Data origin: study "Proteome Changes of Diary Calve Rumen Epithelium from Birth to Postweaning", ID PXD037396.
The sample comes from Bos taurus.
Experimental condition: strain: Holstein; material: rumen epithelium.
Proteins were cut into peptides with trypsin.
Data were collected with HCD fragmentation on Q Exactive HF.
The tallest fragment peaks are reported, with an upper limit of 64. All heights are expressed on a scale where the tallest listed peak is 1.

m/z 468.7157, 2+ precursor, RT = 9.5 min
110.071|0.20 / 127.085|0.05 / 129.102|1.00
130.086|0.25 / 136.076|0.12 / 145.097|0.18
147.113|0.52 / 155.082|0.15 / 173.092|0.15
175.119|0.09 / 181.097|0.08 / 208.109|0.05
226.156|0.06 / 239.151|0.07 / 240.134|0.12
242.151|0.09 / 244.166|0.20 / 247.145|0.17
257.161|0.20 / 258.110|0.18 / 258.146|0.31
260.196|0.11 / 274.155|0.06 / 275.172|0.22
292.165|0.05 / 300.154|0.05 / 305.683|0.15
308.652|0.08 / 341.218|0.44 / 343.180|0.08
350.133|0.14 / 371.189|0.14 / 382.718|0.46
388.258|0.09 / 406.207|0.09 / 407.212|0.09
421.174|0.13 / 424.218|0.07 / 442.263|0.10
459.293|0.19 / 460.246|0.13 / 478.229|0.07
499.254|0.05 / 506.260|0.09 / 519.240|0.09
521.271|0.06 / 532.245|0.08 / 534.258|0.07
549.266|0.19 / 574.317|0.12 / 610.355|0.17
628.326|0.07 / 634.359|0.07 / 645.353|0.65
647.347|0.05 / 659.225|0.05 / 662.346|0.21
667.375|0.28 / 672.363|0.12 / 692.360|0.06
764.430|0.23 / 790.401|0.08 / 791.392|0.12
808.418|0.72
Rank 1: EC[Carbamidomethyl]HYSIK, probability 0.85
Calculated monoisotopic mass: 935.4171 Da | Mass error: -0.3 ppm | Intensity explained: 21% | Taxon: Bos taurus | Measured neutral mass: 935.417 Da | Order not shown by the fragments: E1-C2, H3-S5
Fragment matches:
129.102: y1-H2O
147.113: y1
130.086: y1-NH3
110.071: H immonium
136.076: Y immonium
260.196: y2
647.347: y5
659.225: b5-H2O